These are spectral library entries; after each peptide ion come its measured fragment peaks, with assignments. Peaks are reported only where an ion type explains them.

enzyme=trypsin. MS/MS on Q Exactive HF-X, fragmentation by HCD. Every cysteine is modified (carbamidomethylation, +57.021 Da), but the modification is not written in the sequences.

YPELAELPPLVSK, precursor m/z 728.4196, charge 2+
m/z=102.057 | rel=0.03 | id=E immonium; m/z=129.104 | rel=0.08 | id=y1-H2O; m/z=130.088 | rel=0.04 | id=y1-NH3; m/z=136.078 | rel=0.18 | id=Y immonium; m/z=147.115 | rel=0.08 | id=y1;
m/z=199.111 | rel=0.07 | id=internal PE-CO; m/z=211.147 | rel=0.02 | id=internal LP; m/z=215.143 | rel=0.03 | id=internal EL-CO; m/z=216.138 | rel=0.05 | id=y2-H2O; m/z=227.106 | rel=0.31 | id=internal PE;
m/z=233.132 | rel=0.22 | id=a2; m/z=234.149 | rel=0.28 | id=y2; m/z=243.138 | rel=0.04 | id=internal EL; m/z=261.127 | rel=0.25 | id=b2; m/z=308.202 | rel=0.05 | id=internal LPP;
m/z=314.176 | rel=0.05 | id=internal ELA; m/z=333.218 | rel=0.11 | id=y3; m/z=340.192 | rel=0.28 | id=internal PEL; m/z=362.176 | rel=0.03 | id=a3; m/z=372.161 | rel=0.03 | id=b3-H2O;
m/z=390.172 | rel=0.33 | id=b3; m/z=407.271 | rel=0.12 | id=internal PPLV; m/z=411.230 | rel=0.13 | id=internal PELA; m/z=475.262 | rel=0.12 | id=a4; m/z=503.257 | rel=0.13 | id=b4;
m/z=540.275 | rel=0.10 | id=internal PELAE; m/z=543.357 | rel=0.07 | id=y5; m/z=546.300 | rel=0.07 | id=a5; m/z=574.296 | rel=0.08 | id=b5; m/z=622.400 | rel=0.06 | id=y6-H2O;
m/z=637.881 | rel=0.03 | id=y12-H2O^2; m/z=640.412 | rel=1.00 | id=y6; m/z=646.886 | rel=0.19 | id=y12^2; m/z=653.361 | rel=0.11 | id=internal PELAEL; m/z=675.346 | rel=0.03 | id=a6;
m/z=703.340 | rel=0.12 | id=b6; m/z=719.416 | rel=0.04 | id=parent-H2O^2; m/z=719.904 | rel=0.02 | id=parent-NH3^2; m/z=753.498 | rel=0.22 | id=y7; m/z=788.429 | rel=0.08 | id=a7;
m/z=816.424 | rel=0.14 | id=b7; m/z=864.536 | rel=0.03 | id=y8-H2O; m/z=882.542 | rel=0.22 | id=y8; m/z=953.580 | rel=0.40 | id=y9; m/z=1066.665 | rel=0.22 | id=y10;
m/z=1123.625 | rel=0.04 | id=b10; m/z=1177.705 | rel=0.02 | id=y11-H2O; m/z=1195.708 | rel=0.15 | id=y11
Posterior probability: 99%